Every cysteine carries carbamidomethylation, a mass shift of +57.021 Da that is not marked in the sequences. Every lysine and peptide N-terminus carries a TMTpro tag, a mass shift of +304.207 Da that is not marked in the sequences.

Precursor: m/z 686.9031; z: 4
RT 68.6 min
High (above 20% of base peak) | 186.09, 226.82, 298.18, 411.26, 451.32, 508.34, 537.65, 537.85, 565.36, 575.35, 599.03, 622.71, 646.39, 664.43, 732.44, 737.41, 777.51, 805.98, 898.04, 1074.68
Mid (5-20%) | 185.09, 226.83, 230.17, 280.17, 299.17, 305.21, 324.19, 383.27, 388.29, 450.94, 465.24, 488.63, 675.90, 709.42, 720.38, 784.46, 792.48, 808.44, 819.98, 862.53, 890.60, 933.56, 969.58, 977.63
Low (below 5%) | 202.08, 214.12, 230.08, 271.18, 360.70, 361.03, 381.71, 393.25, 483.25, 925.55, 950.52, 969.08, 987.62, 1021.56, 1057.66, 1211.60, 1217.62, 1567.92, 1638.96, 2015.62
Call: RADDKGVIFIAAAANDGK
Reliability: almost certain
Molecular formula: C103[13C]21H205N27[15N]6O35 | Monoisotopic mass: 2743.5802 Da | Explained intensity: 53% | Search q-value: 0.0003 | Protein match: Protease (Bd2692, Q6MJS6) | Location: 251-268 | Species: Bdellovibrio bacteriovorus | Measured neutral mass: 2743.583 Da | Residues whose order the peaks leave open: R1-D3, K5-V7, N15-D16
Matched peaks:
- internal-AN, 186.09
- internal-ND-CO, 202.08
- internal-AAA, 214.12
- internal-ND, 230.08
- intact tag, 305.21
- b3++, 324.19
- y4-NH3++, 360.70
- b4++, 381.71
- b7+++, 450.94
- y1+, 451.32
- b8+++, 488.63
- y2+, 508.34
- b9+++, 537.65
- b10+++, 575.35
- b11+++, 599.03
- b12+++, 622.71
- b13+++, 646.39
- b7++, 675.90
- y4-NH3+, 720.38
- b8++, 732.44
- y4+, 737.41
- b9++, 805.98
- y5+, 808.44
- b10++, 862.53
- b11++, 898.04
- b12++, 933.56
- y7+, 950.52
- b13++, 969.08
- b13++ isotope, 969.58
- y8+, 1021.56

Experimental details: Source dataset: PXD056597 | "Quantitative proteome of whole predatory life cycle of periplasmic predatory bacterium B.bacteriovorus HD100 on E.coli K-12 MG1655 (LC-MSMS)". Material from Bdellovibrio bacteriovorus HD100 was analysed. Recorded for this sample: strain: HD100 and K-12 MG1655; material: cell pellet; genotype: wild type; medium: Ca/HEPES buffer. Digest: trypsin. Acquired on Orbitrap Fusion Lumos.